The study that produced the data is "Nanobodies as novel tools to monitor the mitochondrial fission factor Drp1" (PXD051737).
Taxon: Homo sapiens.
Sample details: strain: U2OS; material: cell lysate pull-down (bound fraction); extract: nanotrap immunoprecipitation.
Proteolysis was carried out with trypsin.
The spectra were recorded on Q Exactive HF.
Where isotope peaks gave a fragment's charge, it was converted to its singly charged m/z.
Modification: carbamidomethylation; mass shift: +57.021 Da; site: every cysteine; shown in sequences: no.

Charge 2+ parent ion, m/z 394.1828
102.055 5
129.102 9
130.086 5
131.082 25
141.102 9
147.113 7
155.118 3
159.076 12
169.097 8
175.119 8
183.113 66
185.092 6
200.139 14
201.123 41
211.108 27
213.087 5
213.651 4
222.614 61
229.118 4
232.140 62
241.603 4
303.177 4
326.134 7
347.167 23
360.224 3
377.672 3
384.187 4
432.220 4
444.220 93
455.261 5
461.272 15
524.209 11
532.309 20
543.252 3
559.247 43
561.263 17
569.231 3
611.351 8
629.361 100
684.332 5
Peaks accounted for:
ion	m/z
y1	175.12
y2	232.14
y3	347.17
y4	444.22
y4²⁺	222.61
y5	559.25
b2	229.12
b2-H2O	211.11
b3-H2O	326.13
a1	102.06
a2	201.12
int. DP-CO	185.09
int. DP	213.09
Shortlist:
#1 EVDPDGR | 0.99
PTMs: none
Calculated mass: 786.3508 Da
Mass error: +0.3 ppm
Share of listed intensity explained: 51%
Cleavages seen: 5 of 6
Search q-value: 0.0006
Organism: Homo sapiens
Observed mass: 786.351 Da
Stretches of unproven order: E1-V2